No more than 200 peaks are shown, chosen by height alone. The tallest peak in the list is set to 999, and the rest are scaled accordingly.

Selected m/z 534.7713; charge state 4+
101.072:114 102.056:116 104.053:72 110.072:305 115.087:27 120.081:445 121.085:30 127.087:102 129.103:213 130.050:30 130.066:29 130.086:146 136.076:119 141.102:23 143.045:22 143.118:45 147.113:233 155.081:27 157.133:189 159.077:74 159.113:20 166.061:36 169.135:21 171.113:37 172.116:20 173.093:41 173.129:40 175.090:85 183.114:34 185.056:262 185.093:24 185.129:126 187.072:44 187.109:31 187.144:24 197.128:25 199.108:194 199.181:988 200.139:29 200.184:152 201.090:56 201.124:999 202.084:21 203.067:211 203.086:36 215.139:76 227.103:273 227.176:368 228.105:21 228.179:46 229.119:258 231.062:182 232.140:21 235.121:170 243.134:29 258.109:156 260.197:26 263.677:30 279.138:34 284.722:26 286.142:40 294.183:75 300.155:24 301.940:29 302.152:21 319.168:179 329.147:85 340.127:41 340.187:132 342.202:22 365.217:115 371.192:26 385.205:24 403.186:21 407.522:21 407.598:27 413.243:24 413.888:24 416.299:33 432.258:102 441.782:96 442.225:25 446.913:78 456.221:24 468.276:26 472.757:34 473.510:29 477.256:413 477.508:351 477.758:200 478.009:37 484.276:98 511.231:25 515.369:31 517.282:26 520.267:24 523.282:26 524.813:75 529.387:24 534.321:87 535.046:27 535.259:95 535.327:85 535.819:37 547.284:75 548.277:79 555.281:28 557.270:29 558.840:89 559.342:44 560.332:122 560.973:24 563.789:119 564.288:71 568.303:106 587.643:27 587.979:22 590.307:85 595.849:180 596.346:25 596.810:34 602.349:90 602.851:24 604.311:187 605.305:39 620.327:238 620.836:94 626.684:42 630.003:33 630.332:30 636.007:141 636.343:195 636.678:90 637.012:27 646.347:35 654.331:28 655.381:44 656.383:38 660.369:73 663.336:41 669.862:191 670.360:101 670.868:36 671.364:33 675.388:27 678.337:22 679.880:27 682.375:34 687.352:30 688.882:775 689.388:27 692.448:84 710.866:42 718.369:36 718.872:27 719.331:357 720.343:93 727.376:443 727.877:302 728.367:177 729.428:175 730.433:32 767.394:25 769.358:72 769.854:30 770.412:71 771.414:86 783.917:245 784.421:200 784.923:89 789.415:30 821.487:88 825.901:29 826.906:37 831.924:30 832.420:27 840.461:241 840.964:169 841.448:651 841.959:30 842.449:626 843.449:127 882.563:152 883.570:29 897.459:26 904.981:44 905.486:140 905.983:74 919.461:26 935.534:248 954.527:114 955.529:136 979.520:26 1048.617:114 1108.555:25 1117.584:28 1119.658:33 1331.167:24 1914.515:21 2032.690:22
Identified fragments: 102.056 = imm E, 110.072 = imm H, 129.103 = y1-H2O, 130.086 = y1-NH3, 147.113 = y1, 203.067 = a2, 231.062 = b2, 279.138 = y5²⁺, 413.888 = y11³⁺, 446.913 = y12³⁺, 456.221 = y4, 477.256 = y17⁴⁺, 477.508 = y17⁴⁺+i, 477.758 = y17⁴⁺+2i, 478.009 = y17⁴⁺+3i, 557.270 = y5, 563.789 = y10²⁺, 564.288 = y10²⁺+i, 620.327 = y11²⁺, 636.007 = y17³⁺, 636.343 = y17³⁺+i, 636.678 = y17³⁺+2i, 637.012 = y17³⁺+3i, 669.862 = y12²⁺, 670.360 = y12²⁺+i, 718.369 = y13-H2O²⁺, 718.872 = y13-H2O²⁺+i, 727.376 = y13²⁺, 727.877 = y13²⁺+i, 783.917 = y14²⁺, 784.421 = y14²⁺+i, 784.923 = y14²⁺+2i, 831.924 = b15-H2O²⁺, 832.420 = b15-H2O²⁺+i, 840.461 = y15²⁺, 840.964 = y15²⁺+i, 904.981 = y16²⁺, 1108.555 = y10-H2O
Assignment: DDPELIDVLVRNAETHGDK, probability 0.99
PTMs: none
Error: +3.1 ppm
Matched intensity: 27%
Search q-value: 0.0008
Source protein: Superkiller complex protein 3 (Skic3, F8VPK0)
Protein positions: 1533-1551
Observed mass: 2135.056 Da
Order not fixed by the main ion series: V10-E14, H16-D18
Another precursor seems to contribute: DLGEAALNEYLRIK (3+, m/z 535.63): 229.119 = b2, 260.197 = y2, 286.142 = b3, 416.299 = y3, 529.387 = y4, 692.448 = y5, 821.487 = y6, 935.534 = y7, 1048.617 = y8, 1119.658 = y9

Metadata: In terms of species, the sample is from Mus musculus. Conditions of this sample: strain: C57BL/10J; extract: SDS lysate, MED FASP LysC and trypsin digest. Enzymatic digestion was performed using trypsin. Instrument: Q Exactive HF, HCD.